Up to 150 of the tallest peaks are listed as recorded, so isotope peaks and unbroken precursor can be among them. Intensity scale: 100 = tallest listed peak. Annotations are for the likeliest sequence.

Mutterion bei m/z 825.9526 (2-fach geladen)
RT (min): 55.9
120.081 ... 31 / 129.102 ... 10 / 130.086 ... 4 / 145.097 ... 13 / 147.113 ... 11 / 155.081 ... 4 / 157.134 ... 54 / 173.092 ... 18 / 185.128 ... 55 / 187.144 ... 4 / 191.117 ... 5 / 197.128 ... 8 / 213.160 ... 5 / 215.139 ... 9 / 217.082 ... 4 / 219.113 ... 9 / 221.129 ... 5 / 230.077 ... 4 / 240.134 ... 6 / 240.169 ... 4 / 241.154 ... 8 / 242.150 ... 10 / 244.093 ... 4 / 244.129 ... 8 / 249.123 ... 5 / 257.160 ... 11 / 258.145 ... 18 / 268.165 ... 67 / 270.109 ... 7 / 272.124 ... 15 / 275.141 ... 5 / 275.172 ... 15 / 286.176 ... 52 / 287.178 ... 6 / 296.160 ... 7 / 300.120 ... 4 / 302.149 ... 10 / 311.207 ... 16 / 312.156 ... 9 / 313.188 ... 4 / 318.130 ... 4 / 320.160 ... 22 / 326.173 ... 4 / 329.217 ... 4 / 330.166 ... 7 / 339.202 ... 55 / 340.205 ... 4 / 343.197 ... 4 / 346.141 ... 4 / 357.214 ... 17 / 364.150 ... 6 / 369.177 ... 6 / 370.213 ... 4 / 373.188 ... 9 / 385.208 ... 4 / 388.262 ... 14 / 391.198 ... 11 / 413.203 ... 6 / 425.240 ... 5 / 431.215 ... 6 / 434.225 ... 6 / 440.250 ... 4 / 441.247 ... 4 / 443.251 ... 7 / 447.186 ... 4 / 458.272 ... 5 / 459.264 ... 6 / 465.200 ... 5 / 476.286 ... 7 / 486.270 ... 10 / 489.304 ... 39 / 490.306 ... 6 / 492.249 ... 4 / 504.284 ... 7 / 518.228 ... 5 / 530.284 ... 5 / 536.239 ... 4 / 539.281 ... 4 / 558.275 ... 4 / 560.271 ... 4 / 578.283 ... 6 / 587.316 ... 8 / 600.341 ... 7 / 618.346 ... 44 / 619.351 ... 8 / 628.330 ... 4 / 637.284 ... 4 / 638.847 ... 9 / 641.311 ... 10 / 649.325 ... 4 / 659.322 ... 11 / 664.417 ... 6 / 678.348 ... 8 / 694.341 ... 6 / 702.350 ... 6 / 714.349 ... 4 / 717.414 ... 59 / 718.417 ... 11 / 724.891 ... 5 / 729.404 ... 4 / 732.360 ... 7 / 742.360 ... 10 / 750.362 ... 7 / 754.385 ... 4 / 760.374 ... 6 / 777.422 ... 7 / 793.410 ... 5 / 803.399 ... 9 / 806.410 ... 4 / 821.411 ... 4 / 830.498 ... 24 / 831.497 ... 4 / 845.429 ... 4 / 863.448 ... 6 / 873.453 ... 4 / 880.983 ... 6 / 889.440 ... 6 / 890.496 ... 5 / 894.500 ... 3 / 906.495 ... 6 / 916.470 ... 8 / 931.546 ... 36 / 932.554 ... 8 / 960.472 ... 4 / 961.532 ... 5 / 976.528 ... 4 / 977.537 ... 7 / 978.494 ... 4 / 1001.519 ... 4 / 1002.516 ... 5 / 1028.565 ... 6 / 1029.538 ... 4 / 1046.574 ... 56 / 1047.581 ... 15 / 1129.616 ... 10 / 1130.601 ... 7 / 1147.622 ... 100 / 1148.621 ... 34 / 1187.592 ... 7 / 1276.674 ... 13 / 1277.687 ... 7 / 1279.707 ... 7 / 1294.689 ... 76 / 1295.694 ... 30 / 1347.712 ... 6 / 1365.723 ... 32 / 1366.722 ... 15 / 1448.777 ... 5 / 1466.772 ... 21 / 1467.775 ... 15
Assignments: 147.113 = y1 | 275.172 = y2 | 489.304 = y4 | 618.346 = y5 | 717.414 = y6 | 830.498 = y7 | 931.546 = y8 | 1046.574 = y9 | 1147.622 = y10 | 1294.689 = y11 | 1365.723 = y12 | 1466.772 = y13 | 185.128 = b2 | 286.176 = b3 | 357.214 = b4 | 504.284 = b5 | 821.411 = b8 | 129.102 = y1-H2O | 130.086 = y1-NH3 | 257.160 = y2-H2O | 258.145 = y2-NH3 | 600.341 = y5-H2O | 1028.565 = y9-H2O | 1029.538 = y9-NH3 | 1129.616 = y10-H2O | 1130.601 = y10-NH3 | 1276.674 = y11-H2O | 638.847 = y11-H2O++ | 1347.712 = y12-H2O | 1448.777 = y13-H2O | 724.891 = y13-H2O++ | 268.165 = b3-H2O | 339.202 = b4-H2O | 486.270 = b5-H2O | 587.316 = b6-H2O | 702.350 = b7-H2O | 803.399 = b8-H2O | 916.470 = b9-H2O | 157.134 = a2 | 329.217 = a4 | 476.286 = a5 | 793.410 = a8 | 145.097 = internal TA-CO | 155.081 = internal TA-H2O | 173.092 = internal TA | 187.144 = internal LT-CO | 191.117 = internal AF-CO | 197.128 = internal LT-H2O | 213.160 = internal IV | 215.139 = internal LT | 217.082 = internal TD | 219.113 = internal AF | 221.129 = internal FT-CO | 242.150 = internal LQ | 249.123 = internal FT | 300.120 = internal TDT-H2O | 302.149 = internal TAF-H2O | 312.156 = internal DTI-H2O | 318.130 = internal TDT | 320.160 = internal TAF | 330.166 = internal DTI | 343.197 = internal TLQ | 346.141 = internal FTD-H2O | 364.150 = internal FTD | 431.215 = internal TDTI | 443.251 = internal TIVE | 465.200 = internal FTDT | 120.081 = imm. F | 287.178 = b3 isotope | 340.205 = b4-H2O isotope | 490.306 = y4 isotope | 619.351 = y5 isotope | 718.417 = y6 isotope | 831.497 = y7 isotope | 932.554 = y8 isotope | 1047.581 = y9 isotope | 1148.621 = y10 isotope | 1277.687 = y11-H2O isotope | 1295.694 = y11 isotope | 1366.722 = y12 isotope | 1467.775 = y13 isotope
ID: ALTAFTDTIVETLQK [99%]
Calculated mass: 1649.8876 Da
Error: +1.8 ppm
Explained intensity: 77%
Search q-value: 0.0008
Protein match: DNA-binding protein HU (hup, E6MGM2)
Precursor neutral mass: 1649.891 Da

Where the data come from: The study covers Anaerostipes caccae and Pseudoramibacter alactolyticus. Sample details: material: cells; time: mid-exponential phase. Enzymatic digestion was performed using trypsin. Fragment spectra were generated by HCD and measured on Q Exactive.